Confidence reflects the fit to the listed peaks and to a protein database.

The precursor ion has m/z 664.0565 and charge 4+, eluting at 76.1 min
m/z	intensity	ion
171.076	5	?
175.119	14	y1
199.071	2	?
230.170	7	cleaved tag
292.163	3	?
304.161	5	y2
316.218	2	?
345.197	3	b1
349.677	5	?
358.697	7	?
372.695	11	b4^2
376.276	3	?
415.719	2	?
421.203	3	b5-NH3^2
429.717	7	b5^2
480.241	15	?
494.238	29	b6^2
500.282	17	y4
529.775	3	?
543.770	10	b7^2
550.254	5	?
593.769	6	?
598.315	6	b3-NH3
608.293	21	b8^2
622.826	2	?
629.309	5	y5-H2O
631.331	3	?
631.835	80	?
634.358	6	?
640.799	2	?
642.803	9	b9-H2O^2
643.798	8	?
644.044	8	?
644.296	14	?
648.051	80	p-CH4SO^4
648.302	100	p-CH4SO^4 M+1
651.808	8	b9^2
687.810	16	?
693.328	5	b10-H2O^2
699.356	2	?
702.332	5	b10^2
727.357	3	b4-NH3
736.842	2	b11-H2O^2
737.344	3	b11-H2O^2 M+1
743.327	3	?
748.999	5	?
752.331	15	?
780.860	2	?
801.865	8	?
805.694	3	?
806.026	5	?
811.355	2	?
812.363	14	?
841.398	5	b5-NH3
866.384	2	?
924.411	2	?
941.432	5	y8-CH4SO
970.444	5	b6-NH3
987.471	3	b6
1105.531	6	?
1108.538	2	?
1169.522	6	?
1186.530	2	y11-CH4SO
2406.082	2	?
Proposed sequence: (tmt)-DRNENEVESTSSANEDM(ox)PVER (90%)
Chemical formula: C101[13C]4H170N31[15N]O46S | Calculated mass: 2652.1772 Da | Error: +7.4 ppm | Bond coverage: 11 of 20 | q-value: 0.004 | Species: Homo sapiens | Residues the ladder does not order: R2-E4, S11-M17, P18-V19

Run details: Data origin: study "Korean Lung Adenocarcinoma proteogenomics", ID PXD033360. The sample originates from Homo sapiens. Sample conditions: material: lung tissue; clinical group: never-smoker lung adenocarcinoma without EGFR or ALK alteration; extract: tryptic peptides, high-pH reversed-phase fraction, global proteome; fraction: 8. Proteolytic enzyme: trypsin. For these measurements the instrument was Q Exactive and fragmentation was done by HCD.